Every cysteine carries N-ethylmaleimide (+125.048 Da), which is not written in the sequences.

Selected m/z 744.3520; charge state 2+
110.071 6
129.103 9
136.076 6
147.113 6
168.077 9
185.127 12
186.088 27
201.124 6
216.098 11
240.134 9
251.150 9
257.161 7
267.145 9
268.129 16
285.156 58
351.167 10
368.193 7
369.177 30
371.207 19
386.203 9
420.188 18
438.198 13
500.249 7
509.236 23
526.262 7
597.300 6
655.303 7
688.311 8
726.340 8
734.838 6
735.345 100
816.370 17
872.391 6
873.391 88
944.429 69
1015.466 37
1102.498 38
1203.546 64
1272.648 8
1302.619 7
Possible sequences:
* QGVTSAAGAGGMEWR[+10.0083] - high, 99%
Calculated monoisotopic mass: 1486.6862 Da | Precursor mass error: +2.2 ppm | Matched intensity: 83% | Bonds covered: 11 of 14 | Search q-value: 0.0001 | Protein: Protein ROP (Rop, Q07327) | Measured neutral mass: 1486.689 Da | Order taken from the database: Q1-G2, A9-G10, G11-M12
Peak labels: [(168.077, "b(2)-H2O"), (185.127, "y(1)"), (186.088, "b(2)"), (201.124, "internal-VT"), (257.161, "a(3)"), (267.145, "b(3)-H2O"), (268.129, "b(3)-NH3"), (285.156, "b(3)"), (368.193, "b(4)-H2O"), (369.177, "b(4)-NH3"), (371.207, "y(2)"), (386.203, "b(4)"), (500.249, "y(3)"), (526.262, "b(6)-H2O"), (597.300, "b(7)-H2O"), (655.303, "b(8)-NH3"), (688.311, "y(5)"), (726.340, "b(9)-NH3"), (735.345, "precursor-H2O(2+)"), (816.370, "y(7)"), (873.391, "y(8)"), (944.429, "y(9)"), (1015.466, "y(10)"), (1102.498, "y(11)"), (1203.546, "y(12)"), (1302.619, "y(13)")]

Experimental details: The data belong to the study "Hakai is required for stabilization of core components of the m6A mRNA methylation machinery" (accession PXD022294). Origin (species): Drosophila melanogaster. Protease: trypsin. For these measurements the instrument was Q Exactive Plus and fragmentation was done by HCD.